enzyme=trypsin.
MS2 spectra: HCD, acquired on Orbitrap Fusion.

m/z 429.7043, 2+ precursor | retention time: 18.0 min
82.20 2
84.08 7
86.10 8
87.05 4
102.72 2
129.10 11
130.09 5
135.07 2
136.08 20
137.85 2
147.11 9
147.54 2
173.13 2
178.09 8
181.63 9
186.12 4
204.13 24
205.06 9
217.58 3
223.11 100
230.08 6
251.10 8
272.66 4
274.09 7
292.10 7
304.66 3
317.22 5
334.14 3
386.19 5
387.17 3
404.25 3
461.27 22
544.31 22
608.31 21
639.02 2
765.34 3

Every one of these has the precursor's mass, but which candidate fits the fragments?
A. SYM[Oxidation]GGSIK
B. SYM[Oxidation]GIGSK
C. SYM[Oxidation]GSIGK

Pick C, SYM[Oxidation]GSIGK.

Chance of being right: 99%
Assigned peaks: 84.08 imm. K-NH3; 86.10 imm. L/I; 129.10 y1-H2O; 130.09 y1-NH3; 136.08 imm. Y; 147.11 y1; 186.12 y2-H2O; 204.13 y2; 205.06 int(M[Oxidation]G); 223.11 a2; 251.10 b2; 272.66 y6-CH4SO^2; 274.09 int(M[Oxidation]GS-H2O); 292.10 int(M[Oxidation]GS); 304.66 y6^2; 317.22 y3; 334.14 b3-CH4SO; 386.19 y7^2; 404.25 y4; 461.27 y5; 544.31 y6-CH4SO; 608.31 y6